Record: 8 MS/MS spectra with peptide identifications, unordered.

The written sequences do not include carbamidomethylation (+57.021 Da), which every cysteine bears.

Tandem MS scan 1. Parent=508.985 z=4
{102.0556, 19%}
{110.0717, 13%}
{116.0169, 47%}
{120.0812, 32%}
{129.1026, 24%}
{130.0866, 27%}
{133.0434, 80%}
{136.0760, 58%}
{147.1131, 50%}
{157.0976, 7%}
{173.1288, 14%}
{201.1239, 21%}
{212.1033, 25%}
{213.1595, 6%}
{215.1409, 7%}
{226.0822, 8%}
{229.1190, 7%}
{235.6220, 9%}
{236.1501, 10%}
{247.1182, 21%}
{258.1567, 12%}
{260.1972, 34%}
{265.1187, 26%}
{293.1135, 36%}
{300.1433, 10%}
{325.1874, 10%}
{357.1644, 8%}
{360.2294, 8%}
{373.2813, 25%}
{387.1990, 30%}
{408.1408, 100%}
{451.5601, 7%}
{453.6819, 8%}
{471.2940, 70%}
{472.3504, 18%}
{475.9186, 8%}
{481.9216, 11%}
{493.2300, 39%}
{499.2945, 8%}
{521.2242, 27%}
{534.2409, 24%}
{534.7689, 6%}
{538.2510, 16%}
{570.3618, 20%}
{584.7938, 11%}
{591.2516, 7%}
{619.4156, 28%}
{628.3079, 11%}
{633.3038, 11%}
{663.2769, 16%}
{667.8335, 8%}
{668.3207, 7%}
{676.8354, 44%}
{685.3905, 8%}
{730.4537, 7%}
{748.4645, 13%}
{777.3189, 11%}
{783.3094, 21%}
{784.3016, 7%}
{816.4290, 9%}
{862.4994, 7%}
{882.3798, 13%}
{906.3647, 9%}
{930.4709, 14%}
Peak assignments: E immonium (102.0556), H immonium (110.0717), y1-H2O (129.1026), y1-NH3 (130.0866), C(cam) immonium (133.0434), Y immonium (136.0760), y1 (147.1131), internal DI-CO (201.1239), internal PN (212.1033), internal DI (229.1190), y4++ (236.1501), y2 (260.1972), a2 (265.1187), b2 (293.1135), internal PNI (325.1874), b3 (408.1408), y12+++ (451.5601), y4 (471.2940), a4 (493.2300), b4 (521.2242), y5 (570.3618), y10++ (584.7938), y11++ (628.3079), y12-H2O++ (667.8335), y12-NH3++ (668.3207), y12++ (676.8354), y6 (685.3905), y7 (816.4290), y8 (930.4709)
ID: YEDICPSTHNMDVPNIK
Chance of being right: 99%
Modified residues: only the fixed ones
Matched intensity: 62%
Order not shown by the fragments: Y1-E2, T8-H9, P14-N15

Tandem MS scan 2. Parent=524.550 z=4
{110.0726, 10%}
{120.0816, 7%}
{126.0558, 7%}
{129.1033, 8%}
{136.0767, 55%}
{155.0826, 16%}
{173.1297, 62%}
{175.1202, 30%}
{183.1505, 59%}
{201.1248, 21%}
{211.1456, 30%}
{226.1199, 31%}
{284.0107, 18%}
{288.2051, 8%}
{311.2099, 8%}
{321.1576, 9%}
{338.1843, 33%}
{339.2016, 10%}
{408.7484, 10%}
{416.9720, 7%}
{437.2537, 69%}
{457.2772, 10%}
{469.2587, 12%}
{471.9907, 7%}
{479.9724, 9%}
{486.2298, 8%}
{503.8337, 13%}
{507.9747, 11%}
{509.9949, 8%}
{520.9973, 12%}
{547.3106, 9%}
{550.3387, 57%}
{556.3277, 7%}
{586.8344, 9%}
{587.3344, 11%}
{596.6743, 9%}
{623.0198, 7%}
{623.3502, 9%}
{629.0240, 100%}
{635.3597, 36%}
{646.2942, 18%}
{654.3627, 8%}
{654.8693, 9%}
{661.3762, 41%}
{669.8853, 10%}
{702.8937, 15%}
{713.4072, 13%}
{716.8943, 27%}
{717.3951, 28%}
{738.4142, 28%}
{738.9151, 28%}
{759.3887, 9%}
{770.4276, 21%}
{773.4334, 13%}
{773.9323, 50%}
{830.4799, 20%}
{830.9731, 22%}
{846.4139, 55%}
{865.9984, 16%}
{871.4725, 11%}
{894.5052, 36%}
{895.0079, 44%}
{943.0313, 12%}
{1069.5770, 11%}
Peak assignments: H immonium (110.0726), Y immonium (136.0767), internal PG (155.0826), y1 (175.1202), a2 (183.1505), b2 (211.1456), internal PGA (226.1199), y2-NH3 (321.1576), y2 (338.1843), y3 (437.2537), b9++ (457.2772), y4 (550.3387), y16+++ (596.6743), y17+++ (629.0240), y18+++ (661.3762), y11++ (669.8853), y5 (713.4072), y12++ (738.4142), y12++ M+1 (738.9151), y6 (770.4276), b15++ (773.4334), y13++ (773.9323), y14++ (830.4799), y15++ (865.9984), y7 (871.4725), y16++ (894.5052), y16++ M+1 (895.0079), y17++ (943.0313), y9 (1069.5770)
ID: LPPGALAHRLPTTGYLVYR
Chance of being right: 90%
Modified residues: none
Matched intensity: 62%
Source protein: Ras and Rab interactor 1 (RIN1, Q13671)
Species: Homo sapiens
Order not shown by the fragments: P11-T12

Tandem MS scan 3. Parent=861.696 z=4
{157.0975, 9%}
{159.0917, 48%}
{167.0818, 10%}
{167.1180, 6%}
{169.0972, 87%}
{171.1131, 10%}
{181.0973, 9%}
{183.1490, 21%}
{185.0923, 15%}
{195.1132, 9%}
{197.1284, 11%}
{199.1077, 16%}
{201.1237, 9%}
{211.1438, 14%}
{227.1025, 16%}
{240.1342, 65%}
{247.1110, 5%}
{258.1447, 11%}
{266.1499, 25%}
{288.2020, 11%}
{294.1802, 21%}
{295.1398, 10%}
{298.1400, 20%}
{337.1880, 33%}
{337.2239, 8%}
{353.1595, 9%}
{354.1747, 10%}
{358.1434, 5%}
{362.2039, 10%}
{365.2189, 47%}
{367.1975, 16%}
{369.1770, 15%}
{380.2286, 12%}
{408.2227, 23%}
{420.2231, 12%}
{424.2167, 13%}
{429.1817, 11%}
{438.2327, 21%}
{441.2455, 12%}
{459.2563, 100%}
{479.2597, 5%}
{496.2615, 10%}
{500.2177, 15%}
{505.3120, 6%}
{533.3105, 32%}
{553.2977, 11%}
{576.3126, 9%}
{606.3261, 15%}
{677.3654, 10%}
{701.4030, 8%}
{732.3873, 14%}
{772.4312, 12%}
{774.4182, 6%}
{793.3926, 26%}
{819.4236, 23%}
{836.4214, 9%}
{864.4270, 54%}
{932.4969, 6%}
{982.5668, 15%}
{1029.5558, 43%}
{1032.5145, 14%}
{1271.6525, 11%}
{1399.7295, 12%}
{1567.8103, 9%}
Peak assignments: W immonium (159.0917), internal AAP (240.1342), y2-NH3 (258.1447), internal APP (266.1499), internal PPV (294.1802), internal PEA (298.1400), internal AAPP (337.1880), b3 (358.1434), y3 (362.2039), internal APPV (365.2189), internal APTP (367.1975), internal PEAA (369.1770), internal PAPAA (408.2227), b4 (429.1817), internal PAAPT (438.2327), y4-H2O (441.2455), y4 (459.2563), b5 (500.2177), internal PPVAPA (533.3105), y7 (732.3873), b8 (793.3926), y8 (819.4236), b9 (864.4270), y9 (932.4969), y10 (1029.5558), b11 (1032.5145), b14 (1271.6525), y13 (1399.7295), y15 (1567.8103)
ID: MPEAAPPVAPAPAAPTPAAPAPAPSWPLSSSVPSQK
Chance of being right: 90%
Modified residues: none
Matched intensity: 62%
Source protein: Cellular tumor antigen p53 (TP53, P04637)
Species: Homo sapiens
Order not shown by the fragments: M1-E3, P6-V8, P10-A11, P12-A14, P15-A21, P22-A23, P24-W26, S30-V32, S34-K36

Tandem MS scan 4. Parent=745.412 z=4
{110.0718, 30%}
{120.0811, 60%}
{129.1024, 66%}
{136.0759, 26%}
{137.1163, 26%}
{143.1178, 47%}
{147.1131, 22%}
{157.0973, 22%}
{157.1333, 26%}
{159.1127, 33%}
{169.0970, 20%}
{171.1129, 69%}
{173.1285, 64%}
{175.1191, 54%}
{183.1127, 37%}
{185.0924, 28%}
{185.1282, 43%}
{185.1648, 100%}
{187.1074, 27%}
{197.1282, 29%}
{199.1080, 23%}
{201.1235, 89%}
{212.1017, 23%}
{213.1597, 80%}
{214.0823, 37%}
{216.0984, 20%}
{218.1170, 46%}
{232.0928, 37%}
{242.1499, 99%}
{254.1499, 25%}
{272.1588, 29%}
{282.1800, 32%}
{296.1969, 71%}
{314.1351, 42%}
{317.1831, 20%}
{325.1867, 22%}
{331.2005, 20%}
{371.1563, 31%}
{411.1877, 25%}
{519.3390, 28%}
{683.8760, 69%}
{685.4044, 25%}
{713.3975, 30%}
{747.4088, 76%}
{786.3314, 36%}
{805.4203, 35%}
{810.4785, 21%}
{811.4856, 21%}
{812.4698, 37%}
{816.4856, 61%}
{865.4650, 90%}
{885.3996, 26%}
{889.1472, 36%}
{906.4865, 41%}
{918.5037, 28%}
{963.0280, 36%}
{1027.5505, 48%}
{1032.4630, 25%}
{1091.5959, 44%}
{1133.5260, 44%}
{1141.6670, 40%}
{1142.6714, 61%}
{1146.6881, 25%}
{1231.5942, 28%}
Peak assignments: a2 (173.1285), y1 (175.1191), b2-H2O (183.1127), b2 (201.1235), internal SLA-H2O (254.1499), internal SLA (272.1588), internal LAP (282.1800), b3-H2O (296.1969), internal PTD (314.1351), internal STK (317.1831), y12++ (683.8760), y6 (713.3975), y23+++ (865.4650), y24+++ (889.1472), y16++ (906.4865), y17++ (963.0280), y18++ (1027.5505), y19++ (1091.5959)
ID: ISLAPTDVKELSTKEPGRTLEPQELAR
Chance of being right: 90%
Modified residues: none
Matched intensity: 33%
Source protein: Ataxin-2-like protein (ATXN2L, Q8WWM7)
Species: Homo sapiens
Order not shown by the fragments: I1-S2, P5-V8, S12-E15, P16-E21, P22-A26

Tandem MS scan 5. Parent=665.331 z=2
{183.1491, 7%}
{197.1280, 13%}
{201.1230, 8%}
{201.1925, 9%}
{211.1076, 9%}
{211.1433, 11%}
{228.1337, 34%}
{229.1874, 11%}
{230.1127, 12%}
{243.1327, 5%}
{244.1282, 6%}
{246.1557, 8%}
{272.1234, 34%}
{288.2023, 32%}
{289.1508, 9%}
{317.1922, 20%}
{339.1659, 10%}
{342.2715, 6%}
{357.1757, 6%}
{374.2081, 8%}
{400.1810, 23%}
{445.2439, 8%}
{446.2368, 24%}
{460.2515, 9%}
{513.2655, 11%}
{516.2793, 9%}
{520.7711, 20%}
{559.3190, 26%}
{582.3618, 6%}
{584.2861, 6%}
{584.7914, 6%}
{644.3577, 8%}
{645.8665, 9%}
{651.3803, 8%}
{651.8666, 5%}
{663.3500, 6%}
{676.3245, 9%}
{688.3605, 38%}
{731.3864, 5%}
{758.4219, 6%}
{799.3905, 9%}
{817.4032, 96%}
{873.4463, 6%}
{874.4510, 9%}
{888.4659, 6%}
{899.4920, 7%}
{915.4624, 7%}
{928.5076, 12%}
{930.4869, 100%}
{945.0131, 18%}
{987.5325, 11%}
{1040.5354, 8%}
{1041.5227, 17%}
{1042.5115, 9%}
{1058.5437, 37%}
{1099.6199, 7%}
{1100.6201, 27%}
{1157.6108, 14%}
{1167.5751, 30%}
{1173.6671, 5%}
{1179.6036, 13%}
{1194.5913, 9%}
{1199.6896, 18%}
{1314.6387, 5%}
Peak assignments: internal VQ (228.1337), internal LE (243.1327), a2 (244.1282), y2 (246.1557), b2 (272.1234), y3 (317.1922), b3 (400.1810), y4 (446.2368), b4 (513.2655), y9-H2O++ (520.7711), y5 (559.3190), y6 (688.3605), y7-H2O (799.3905), y7 (817.4032), y8 (930.4869), y9-H2O (1040.5354), y9-NH3 (1041.5227), y9 (1058.5437), y10 (1157.6108)
ID: [+43.0058]-EVQLEELEAAR
Chance of being right: 99%
Modified residues: carbamylation on the N-terminus
Matched intensity: 54%
Source protein: Galactokinase (GALK1, P51570)
Species: Homo sapiens
Order not shown by the fragments: A10-R11

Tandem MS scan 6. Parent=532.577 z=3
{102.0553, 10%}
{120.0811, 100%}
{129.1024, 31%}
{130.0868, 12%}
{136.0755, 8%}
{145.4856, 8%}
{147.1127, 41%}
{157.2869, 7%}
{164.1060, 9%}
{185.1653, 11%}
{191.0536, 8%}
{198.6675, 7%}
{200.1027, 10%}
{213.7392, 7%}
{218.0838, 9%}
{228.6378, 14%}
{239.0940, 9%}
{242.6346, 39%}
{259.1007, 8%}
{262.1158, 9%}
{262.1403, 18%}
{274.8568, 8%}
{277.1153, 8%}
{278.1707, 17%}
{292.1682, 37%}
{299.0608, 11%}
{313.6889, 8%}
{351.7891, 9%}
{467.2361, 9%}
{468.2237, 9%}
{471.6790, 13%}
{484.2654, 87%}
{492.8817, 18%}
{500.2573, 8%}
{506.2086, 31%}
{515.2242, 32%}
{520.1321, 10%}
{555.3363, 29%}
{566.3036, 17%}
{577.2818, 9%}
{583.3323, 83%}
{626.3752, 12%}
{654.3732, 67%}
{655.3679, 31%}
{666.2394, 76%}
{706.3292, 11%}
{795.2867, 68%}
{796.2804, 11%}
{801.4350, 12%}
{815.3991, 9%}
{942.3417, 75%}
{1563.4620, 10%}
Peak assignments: E immonium (102.0553), F immonium (120.0811), y1-H2O (129.1024), y1-NH3 (130.0868), y1 (147.1127), internal AQ (200.1027), b4++ (242.6346), y2 (262.1403), b5++ (292.1682), b4-NH3 (467.2361), y7++ (471.6790), b4 (484.2654), y4 (506.2086), internal CDED (520.1321), a5 (555.3363), b5-NH3 (566.3036), b5 (583.3323), a6 (626.3752), b6 (654.3732), y5 (666.2394), y6 (795.2867), b7 (801.4350), y7 (942.3417)
ID: QRAQVAFECDEDK
Chance of being right: 99%
Modified residues: only the fixed ones
Matched intensity: 73%
Source protein: Erbin (ERBIN, Q96RT1)
Species: Homo sapiens
Order not shown by the fragments: Q1-Q4, D10-E11

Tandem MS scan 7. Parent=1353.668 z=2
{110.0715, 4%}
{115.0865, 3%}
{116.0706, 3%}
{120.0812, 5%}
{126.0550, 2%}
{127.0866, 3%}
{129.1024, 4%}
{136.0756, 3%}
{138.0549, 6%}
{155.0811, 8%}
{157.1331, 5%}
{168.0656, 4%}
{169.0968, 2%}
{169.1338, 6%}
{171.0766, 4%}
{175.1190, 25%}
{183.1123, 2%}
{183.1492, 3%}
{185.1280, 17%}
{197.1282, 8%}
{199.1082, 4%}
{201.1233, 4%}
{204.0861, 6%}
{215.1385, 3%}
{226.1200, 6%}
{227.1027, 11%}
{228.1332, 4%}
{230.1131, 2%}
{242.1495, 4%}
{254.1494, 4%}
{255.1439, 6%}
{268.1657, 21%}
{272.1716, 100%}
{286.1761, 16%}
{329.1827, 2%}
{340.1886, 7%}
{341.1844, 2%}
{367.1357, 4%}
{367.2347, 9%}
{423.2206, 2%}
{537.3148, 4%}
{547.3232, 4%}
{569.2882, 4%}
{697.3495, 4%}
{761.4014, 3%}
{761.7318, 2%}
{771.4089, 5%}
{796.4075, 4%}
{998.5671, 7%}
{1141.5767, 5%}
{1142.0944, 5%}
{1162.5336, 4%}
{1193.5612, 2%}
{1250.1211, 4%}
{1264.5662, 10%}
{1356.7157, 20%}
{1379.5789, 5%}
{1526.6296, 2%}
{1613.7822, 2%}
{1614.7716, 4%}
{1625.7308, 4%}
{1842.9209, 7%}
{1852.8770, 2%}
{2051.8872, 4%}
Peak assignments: F immonium (120.0812), a2 (157.1331), internal VP-CO (169.1338), y1 (175.1190), internal TV-H2O (183.1123), b2 (185.1280), internal VP (197.1282), internal PE-CO (199.1082), internal TV (201.1233), internal LT (215.1385), internal PE (227.1027), internal QV (228.1332), internal TQ (230.1131), y2-NH3 (255.1439), b3-H2O (268.1657), y2 (272.1716), b3 (286.1761), internal PEL (340.1886), b4-H2O (367.2347), internal PELTQQ (697.3495), y11 (1264.5662), y12 (1379.5789), y13 (1526.6296), y14 (1625.7308)
ID: ALTVPELTQQVFDAKNMMAACDPR
Chance of being right: 90%
Modified residues: only the fixed ones
Matched intensity: 62%
Source protein: Tubulin beta chain (TUBB, P07437)
Species: Homo sapiens
Order not shown by the fragments: A1-L2, V4-Q10, A14-D22

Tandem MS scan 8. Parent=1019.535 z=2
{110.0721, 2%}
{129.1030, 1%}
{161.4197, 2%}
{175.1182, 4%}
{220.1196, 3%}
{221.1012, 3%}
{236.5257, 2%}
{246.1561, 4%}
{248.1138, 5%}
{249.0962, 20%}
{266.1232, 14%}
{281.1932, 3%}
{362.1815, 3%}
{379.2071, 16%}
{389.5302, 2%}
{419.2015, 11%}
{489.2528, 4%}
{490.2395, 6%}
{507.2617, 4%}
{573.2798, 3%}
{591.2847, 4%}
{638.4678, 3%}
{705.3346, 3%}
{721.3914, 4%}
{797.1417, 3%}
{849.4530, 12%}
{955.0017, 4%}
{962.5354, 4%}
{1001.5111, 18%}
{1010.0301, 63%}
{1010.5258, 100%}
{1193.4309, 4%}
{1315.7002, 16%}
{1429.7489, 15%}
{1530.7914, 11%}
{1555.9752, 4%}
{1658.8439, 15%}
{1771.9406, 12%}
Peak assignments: H immonium (110.0721), y1 (175.1182), y2 (246.1561), b2-H2O (248.1138), b2-NH3 (249.0962), b2 (266.1232), b3-NH3 (362.1815), b3 (379.2071), b4-NH3 (419.2015), b5-H2O (489.2528), b5-NH3 (490.2395), b5 (507.2617), b6-NH3 (591.2847), b8-NH3 (705.3346), y6 (721.3914), y8 (849.4530), y20++ (955.0017), y9 (962.5354), parent-H2O++ (1010.0301), parent-NH3++ (1010.5258), y13 (1315.7002), y15 (1429.7489), y16 (1530.7914), y18 (1658.8439), y19 (1771.9406)
ID: QHLGATGGPGAQLGASFLQAR isolated at M+1
Chance of being right: 90%
Modified residues: none
Matched intensity: 87%
Source protein: Ceroid-lipofuscinosis neuronal protein 6 (CLN6, Q9NWW5)
Species: Homo sapiens
Order not shown by the fragments: G4-A5, P9-Q12, G14-A15, S16-Q19

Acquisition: Material from Homo sapiens was analysed. The sample was digested using trypsin. Fragmentation mode: HCD.